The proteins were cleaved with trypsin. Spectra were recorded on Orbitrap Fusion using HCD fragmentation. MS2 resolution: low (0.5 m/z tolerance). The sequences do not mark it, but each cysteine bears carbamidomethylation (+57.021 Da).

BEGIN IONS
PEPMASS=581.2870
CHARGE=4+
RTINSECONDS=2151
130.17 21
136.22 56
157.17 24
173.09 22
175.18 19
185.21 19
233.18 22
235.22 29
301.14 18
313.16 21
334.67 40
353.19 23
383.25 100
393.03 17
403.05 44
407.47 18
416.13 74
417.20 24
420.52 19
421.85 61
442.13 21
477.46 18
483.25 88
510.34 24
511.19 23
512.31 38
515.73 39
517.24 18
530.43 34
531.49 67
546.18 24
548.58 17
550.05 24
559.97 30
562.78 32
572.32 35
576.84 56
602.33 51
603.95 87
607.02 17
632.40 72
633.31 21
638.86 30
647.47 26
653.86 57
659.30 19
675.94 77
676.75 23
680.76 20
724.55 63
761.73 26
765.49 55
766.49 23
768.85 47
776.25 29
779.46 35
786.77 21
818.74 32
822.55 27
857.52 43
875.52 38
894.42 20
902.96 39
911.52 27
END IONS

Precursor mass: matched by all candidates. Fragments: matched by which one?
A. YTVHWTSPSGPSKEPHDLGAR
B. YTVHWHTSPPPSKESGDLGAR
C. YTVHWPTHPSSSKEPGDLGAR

Which one? A, YTVHWTSPSGPSKEPHDLGAR. Matched b and y ions by option: 23 for A, 12 for B and 15 for C.

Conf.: 99%
Assignments: [(603.95, "y11++"), (675.94, "y13++"), (632.40, "y12++"), (531.49, "y5"), (724.55, "y14++"), (653.86, "y18+++"), (576.84, "precursor-H2O++++"), (136.22, "immonium Y"), (765.49, "y7"), (403.05, "y11+++"), (875.52, "b7"), (779.46, "b14++"), (530.43, "b9++"), (818.74, "y16++"), (911.52, "y17++"), (157.17, "y1-H2O"), (550.05, "b10-H2O++"), (766.49, "y7 M+1"), (894.42, "y8"), (175.18, "y1")]